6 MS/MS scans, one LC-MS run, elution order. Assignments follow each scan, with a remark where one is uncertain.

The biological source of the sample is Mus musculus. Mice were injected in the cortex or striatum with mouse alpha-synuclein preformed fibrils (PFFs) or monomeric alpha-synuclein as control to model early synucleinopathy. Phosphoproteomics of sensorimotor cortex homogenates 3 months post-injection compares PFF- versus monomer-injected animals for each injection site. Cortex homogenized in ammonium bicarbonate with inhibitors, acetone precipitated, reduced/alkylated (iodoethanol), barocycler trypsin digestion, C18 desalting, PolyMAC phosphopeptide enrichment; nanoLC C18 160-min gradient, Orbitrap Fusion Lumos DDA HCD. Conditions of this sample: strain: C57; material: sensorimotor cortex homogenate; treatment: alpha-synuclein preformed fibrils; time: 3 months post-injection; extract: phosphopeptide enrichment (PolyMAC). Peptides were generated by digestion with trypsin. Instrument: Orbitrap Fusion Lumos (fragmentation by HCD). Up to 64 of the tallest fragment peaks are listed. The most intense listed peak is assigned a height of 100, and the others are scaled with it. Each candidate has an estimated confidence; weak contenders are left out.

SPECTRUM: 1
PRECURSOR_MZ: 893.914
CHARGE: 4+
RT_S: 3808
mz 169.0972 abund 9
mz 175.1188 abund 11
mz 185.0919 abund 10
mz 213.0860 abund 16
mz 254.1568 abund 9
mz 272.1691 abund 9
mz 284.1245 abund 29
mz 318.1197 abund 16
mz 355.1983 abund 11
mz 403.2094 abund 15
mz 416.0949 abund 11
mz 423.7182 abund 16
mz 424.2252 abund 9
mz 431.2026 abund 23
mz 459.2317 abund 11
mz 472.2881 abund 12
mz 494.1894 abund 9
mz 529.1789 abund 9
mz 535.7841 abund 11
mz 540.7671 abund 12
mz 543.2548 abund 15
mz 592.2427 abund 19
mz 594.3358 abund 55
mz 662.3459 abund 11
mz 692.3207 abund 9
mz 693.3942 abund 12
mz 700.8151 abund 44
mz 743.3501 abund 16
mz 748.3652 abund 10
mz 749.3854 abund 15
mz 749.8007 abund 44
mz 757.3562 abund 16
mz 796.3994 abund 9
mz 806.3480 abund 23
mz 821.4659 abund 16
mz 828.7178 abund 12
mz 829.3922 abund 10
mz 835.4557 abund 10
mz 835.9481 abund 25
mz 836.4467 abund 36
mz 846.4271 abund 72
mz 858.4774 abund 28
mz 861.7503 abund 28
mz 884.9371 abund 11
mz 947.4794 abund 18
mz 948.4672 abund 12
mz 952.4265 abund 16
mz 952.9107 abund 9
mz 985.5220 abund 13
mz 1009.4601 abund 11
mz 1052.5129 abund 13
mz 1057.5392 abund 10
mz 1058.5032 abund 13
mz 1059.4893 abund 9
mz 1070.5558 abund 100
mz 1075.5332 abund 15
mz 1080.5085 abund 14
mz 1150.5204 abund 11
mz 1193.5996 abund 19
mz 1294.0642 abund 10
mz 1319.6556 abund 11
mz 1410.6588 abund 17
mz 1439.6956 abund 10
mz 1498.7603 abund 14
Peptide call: RPPGVHN(+0.98)S(+79.97)AYIGC(+57.02)PSDPDLPADVQTPSSTELGR selected as M+1
Match probability: 70%
Not ruled out: RPPGVHNSAY(+79.97)IGC(+57.02)PSDPDLPADVQTPSSTELGR selected as M+2 (prob. 10%); RPPGVHNS(+79.97)AYIGC(+57.02)PSDPDLPADVQTPSSTELGR selected as M+2 (prob. 5%); something else (prob. 15%)
Ion assignments (best match): [(175.1188, "y1 +R"), (662.3459, "y6"), (749.3854, "y7 +S"), (846.4271, "y8 +P"), (423.7182, "y8++"), (947.4794, "y9 +T"), (1075.5332, "y10 +Q"), (254.1568, "b2 +RP"), (829.3922, "y8-NH3"), (1057.5392, "y10-H2O"), (1058.5032, "y10-NH3"), (1439.6956, "y14-H2O"), (952.4265, "b18-H3PO4++"), (1150.5204, "b22-H3PO4++"), (284.1245, "internal PAD")]

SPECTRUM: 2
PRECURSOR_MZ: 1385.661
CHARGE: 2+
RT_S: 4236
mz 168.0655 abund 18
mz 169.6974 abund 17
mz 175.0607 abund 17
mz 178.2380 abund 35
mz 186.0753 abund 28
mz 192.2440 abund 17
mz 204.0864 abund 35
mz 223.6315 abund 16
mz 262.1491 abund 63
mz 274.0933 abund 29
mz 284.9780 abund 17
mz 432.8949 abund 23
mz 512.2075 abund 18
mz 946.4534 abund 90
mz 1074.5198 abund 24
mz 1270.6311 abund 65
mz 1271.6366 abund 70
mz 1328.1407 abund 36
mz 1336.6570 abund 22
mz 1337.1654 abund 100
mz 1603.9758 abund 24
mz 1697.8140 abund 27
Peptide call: ASSLNFLNKS(+79.97)VEEPVQPGGTGLSDSR selected as M+1
Match probability: 25%
Not ruled out: AS(+79.97)SLNFLNKSVEEPVQPGGTGLSDSR selected as M+1 (prob. 15%); ASS(+79.97)LNFLNKSVEEPVQPGGTGLSDSR selected as M+1 (prob. 15%); something else (prob. 45%)
Localization is not certain.
Ion assignments (best match): [(262.1491, "y2 +SR"), (946.4534, "y10"), (1074.5198, "y11 +Q"), (1270.6311, "y13 +PV"), (1271.6366, "y13 iso1")]

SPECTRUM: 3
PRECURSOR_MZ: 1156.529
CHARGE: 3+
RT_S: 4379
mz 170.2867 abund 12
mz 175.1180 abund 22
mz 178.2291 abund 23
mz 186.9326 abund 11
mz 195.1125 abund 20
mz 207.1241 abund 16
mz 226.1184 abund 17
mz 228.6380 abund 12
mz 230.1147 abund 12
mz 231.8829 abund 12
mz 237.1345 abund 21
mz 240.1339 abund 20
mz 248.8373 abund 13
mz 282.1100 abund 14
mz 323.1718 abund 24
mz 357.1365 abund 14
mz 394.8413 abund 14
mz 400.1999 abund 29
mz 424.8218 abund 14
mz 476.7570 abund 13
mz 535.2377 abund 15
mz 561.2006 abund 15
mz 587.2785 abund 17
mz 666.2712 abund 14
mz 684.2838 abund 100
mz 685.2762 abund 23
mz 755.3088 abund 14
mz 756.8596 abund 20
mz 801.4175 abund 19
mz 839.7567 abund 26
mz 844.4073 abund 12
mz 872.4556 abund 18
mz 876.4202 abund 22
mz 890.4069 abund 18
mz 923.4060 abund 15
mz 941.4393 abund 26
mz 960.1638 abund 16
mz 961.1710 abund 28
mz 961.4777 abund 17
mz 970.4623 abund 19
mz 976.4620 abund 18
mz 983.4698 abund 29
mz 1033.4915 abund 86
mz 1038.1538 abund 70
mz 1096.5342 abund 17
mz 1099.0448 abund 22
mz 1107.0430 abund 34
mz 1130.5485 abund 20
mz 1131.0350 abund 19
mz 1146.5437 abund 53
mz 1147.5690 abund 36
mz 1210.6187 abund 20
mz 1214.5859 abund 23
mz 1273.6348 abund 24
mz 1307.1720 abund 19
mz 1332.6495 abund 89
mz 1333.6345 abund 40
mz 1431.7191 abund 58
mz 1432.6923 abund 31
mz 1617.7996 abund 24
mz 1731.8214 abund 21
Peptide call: KEPPDSATDPAS(+79.97)PQPHNWVWLGTNQEELSR selected as M+1
Match probability: 80%
Not ruled out: something else (prob. 20%)
Ion assignments: [(175.1180, "y1 +R"), (976.4620, "y8"), (1033.4915, "y9 +G"), (1332.6495, "y11 +WL"), (1431.7191, "y12 +V"), (1617.7996, "y13 +W"), (1731.8214, "y14 +N"), (983.4698, "y16++ +PH"), (941.4393, "b9"), (1130.5485, "y19-H3PO4++"), (1214.5859, "y21-H3PO4++"), (240.1339, "b2-H2O"), (923.4060, "b9-H2O"), (876.4202, "b17-H3PO4++"), (323.1718, "internal PQP"), (535.2377, "internal PHNW"), (561.2006, "internal PAS(+79.97)PQ")]

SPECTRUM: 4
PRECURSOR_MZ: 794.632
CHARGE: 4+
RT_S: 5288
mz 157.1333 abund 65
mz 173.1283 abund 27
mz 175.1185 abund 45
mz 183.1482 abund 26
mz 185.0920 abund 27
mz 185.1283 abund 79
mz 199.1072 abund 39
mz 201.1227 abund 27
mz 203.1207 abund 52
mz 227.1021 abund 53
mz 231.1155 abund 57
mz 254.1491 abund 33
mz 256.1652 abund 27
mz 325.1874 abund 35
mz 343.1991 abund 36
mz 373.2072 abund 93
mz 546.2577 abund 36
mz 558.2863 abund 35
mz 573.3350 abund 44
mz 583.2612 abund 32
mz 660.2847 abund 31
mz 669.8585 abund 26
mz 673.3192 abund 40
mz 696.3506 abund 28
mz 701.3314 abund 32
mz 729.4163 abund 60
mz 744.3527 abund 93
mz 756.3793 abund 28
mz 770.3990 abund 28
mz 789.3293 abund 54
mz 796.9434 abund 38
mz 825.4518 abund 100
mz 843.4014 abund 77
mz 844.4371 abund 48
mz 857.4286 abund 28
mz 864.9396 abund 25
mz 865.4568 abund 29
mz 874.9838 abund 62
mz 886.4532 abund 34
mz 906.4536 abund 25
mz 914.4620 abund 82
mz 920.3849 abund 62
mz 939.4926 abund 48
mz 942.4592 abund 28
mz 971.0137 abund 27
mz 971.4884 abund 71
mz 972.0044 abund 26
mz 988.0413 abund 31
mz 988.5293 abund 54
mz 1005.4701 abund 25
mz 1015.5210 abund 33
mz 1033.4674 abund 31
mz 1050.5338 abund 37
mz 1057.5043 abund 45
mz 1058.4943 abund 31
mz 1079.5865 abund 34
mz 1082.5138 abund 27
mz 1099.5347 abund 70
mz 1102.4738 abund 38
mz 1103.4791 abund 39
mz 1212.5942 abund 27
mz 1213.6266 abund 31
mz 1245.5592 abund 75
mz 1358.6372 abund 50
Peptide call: RGSMNNEMLS(+79.97)PEVGPVRDPLADGVEVLGR selected as M+1
Match probability: 90%
Intensity explained: 27%
Taxon: Mus musculus
Ion assignments: [(175.1185, "y1 +R"), (573.3350, "y5"), (729.4163, "y7 +GV"), (844.4371, "y8 +D"), (796.9434, "y15++"), (825.4518, "y16++ +G"), (874.9838, "y17++ +V"), (939.4926, "y18++ +E"), (988.0413, "y19++ +P"), (660.2847, "b6"), (789.3293, "b7 +E"), (920.3849, "b8 +M"), (1033.4674, "b9 +L"), (1102.4738, "b10-H3PO4"), (254.1491, "internal VGP"), (1103.4791, "b10-H3PO4 iso1")]

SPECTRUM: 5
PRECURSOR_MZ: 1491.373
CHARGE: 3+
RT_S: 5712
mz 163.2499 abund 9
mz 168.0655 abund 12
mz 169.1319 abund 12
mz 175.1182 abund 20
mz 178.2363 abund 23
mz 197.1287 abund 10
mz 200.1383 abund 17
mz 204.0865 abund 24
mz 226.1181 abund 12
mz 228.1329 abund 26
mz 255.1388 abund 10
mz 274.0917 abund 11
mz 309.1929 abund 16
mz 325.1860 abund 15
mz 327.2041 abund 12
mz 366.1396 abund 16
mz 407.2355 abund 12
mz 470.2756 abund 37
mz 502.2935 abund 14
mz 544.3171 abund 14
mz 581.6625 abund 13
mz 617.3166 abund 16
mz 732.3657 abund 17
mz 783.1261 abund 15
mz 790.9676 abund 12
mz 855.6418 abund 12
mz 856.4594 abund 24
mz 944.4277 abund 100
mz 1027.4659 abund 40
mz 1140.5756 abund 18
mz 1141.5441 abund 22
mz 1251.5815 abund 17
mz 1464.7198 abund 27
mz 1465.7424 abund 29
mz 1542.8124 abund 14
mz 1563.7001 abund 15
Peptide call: QVVPPFKPNISGEFGLDNFDSQFTNEPVQLT(+79.97)PDDDDIVR selected as M+2
Match probability: 90%
Intensity explained: 57%
Taxon: Mus musculus
Ion assignments: [(175.1182, "y1 +R"), (502.2935, "y4 +DIV"), (617.3166, "y5 +D"), (732.3657, "y6 +D"), (944.4277, "y8 +PD"), (1027.4659, "y17++"), (228.1329, "b2 +QV"), (327.2041, "b3 +V"), (1140.5756, "y10-H3PO4"), (1464.7198, "y13-H3PO4"), (309.1929, "b3-H2O"), (407.2355, "b4-NH3"), (200.1383, "a2"), (169.1319, "internal VP-CO"), (197.1287, "internal VP"), (325.1860, "internal PNI"), (470.2756, "internal PPFK")]

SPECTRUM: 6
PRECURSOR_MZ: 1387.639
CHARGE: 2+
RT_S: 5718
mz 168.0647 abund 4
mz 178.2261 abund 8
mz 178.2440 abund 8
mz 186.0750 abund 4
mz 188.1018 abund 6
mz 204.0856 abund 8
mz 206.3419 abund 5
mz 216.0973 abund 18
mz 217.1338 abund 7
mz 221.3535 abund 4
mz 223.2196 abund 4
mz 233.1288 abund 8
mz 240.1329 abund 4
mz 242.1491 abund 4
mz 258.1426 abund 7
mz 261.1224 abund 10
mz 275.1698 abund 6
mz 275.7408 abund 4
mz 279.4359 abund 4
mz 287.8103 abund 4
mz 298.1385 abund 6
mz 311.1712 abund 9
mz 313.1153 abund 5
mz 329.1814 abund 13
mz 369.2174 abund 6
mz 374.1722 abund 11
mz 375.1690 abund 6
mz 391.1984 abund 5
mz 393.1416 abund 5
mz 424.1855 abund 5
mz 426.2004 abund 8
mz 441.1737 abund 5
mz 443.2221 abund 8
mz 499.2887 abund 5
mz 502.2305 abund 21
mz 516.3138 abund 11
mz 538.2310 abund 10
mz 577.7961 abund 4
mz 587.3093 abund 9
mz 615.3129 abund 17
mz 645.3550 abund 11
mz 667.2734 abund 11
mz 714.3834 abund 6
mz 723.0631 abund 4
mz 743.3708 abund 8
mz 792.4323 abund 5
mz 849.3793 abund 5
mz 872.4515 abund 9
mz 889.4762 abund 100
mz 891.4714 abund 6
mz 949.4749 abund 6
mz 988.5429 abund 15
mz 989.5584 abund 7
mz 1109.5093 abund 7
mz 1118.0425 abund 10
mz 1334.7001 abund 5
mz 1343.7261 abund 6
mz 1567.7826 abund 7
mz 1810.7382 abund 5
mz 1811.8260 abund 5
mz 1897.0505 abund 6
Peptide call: NTLNPYYNESFS(+79.97)FEVPFEQIQK
Match probability: 55%
Not ruled out: NTLNPYYNES(+79.97)FSFEVPFEQIQK (prob. 35%); something else (prob. 10%)
Localization is not certain.
Taxon: Mus musculus
Ion assignments (best match): [(275.1698, "y2 +QK"), (516.3138, "y4 +QI"), (645.3550, "y5 +E"), (889.4762, "y7 +PF"), (988.5429, "y8 +V"), (216.0973, "b2 +NT"), (329.1814, "b3 +L"), (443.2221, "b4 +N"), (258.1426, "y2-NH3"), (499.2887, "y4-NH3"), (872.4515, "y7-NH3"), (1567.7826, "y13-H3PO4"), (311.1712, "b3-H2O"), (426.2004, "b4-NH3"), (849.3793, "b7-NH3"), (188.1018, "a2"), (233.1288, "internal PY-CO"), (242.1491, "internal QI"), (261.1224, "internal PY"), (374.1722, "internal PFE"), (424.1855, "internal PYY"), (441.1737, "internal YYN"), (502.2305, "internal PFEQ"), (538.2310, "internal NPYY"), (615.3129, "internal PFEQI"), (667.2734, "internal PYYNE"), (743.3708, "internal PFEQIQ")]